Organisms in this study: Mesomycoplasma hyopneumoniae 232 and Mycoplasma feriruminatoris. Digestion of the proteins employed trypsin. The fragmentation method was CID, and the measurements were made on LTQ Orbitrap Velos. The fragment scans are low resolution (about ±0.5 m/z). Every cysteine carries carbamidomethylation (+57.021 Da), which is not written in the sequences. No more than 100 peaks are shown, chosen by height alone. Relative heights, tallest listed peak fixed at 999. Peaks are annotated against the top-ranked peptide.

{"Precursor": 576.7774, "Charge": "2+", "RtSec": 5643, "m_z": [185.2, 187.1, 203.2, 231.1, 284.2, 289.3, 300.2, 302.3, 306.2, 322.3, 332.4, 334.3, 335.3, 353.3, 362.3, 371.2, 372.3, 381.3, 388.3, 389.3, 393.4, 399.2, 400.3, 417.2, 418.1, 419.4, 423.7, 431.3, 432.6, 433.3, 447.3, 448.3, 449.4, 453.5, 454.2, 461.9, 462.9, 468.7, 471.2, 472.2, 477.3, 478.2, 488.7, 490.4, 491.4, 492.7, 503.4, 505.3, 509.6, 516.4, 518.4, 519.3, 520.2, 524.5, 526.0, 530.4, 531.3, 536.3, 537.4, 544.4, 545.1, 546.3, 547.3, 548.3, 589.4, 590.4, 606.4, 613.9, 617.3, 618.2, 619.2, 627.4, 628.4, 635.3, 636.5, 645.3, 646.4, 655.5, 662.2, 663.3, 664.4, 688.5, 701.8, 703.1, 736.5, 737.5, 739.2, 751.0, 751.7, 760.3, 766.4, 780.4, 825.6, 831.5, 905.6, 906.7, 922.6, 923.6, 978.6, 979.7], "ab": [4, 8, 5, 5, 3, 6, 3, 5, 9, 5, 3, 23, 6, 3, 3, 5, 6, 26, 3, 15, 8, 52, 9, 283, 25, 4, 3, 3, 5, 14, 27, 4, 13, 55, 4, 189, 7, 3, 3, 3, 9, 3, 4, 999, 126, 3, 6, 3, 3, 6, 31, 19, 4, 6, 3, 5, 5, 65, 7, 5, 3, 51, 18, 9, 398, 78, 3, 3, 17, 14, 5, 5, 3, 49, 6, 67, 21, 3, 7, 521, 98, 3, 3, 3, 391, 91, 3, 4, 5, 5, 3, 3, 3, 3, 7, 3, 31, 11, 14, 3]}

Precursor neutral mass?
A neutral mass of 1151.540 Da follows from (m/z − 1.00728) × 2.

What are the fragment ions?
y4: 490.4
y5: 589.4
y6: 736.5
y7: 922.6
y7^2: 461.9
b3: 417.2
b5: 663.3
b3-18: 399.2
b4-18: 546.3
b5-18: 645.3
a4: 536.3
a5: 635.3
b3-18 iso1: 400.3
b3 iso1: 418.1
y4 iso1: 491.4
b4-18 iso1: 547.3
y5 iso1: 590.4
b5-18 iso1: 646.4
b5 iso1: 664.4
y6 iso1: 737.5
y7 iso1: 923.6

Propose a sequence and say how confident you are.
DDWFVPAFR
Chance of being right: 99%
Not ruled out: nothing close

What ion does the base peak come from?
The ion y4 gives the peak at m/z 490.4; it corresponds to the last 4 residues (PAFR), charge 1+.

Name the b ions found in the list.
b3 and b5.